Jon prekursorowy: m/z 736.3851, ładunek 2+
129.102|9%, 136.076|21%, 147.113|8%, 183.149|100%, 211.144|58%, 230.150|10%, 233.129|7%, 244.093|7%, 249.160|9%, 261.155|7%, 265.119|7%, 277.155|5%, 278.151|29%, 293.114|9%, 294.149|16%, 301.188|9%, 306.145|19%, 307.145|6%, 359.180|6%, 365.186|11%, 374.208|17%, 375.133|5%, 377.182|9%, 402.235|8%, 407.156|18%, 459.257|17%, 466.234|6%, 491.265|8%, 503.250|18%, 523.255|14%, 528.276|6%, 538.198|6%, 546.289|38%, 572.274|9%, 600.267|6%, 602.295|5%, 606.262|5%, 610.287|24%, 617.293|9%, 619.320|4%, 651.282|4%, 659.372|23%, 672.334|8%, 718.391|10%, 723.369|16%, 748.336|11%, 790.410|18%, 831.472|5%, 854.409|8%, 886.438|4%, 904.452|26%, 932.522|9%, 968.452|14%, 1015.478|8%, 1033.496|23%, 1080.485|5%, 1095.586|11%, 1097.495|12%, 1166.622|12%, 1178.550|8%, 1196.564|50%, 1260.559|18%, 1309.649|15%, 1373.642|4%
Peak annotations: y_1 147.113, y_2 307.145, y_4 491.265, y_5 619.320, y_6 718.391, y_7 831.472, y_8 932.522, y_9 1095.586, y_10 1166.622, b_2 306.145, b_3 377.182, y_1-H2O 129.102, y_5-NH3 602.295, a_2 278.151, imm. Y 136.076
Match: (+57.02)-TFAYTIVQALC(+57.02)K (low, 60%)
Measured neutral mass: 1470.756 Da

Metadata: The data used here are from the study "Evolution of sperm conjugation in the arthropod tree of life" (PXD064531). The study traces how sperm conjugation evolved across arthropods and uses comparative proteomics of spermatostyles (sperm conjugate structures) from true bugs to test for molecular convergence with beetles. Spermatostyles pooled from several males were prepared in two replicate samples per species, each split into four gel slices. Recorded for this sample: organism: Cuerna striata; material: spermatostyles (pooled from several males); extract: SDS-PAGE gel slice, in-gel tryptic digest; fraction: gel slice 3. The protease here was trypsin. What were the spectra measured on? Orbitrap Fusion Lumos.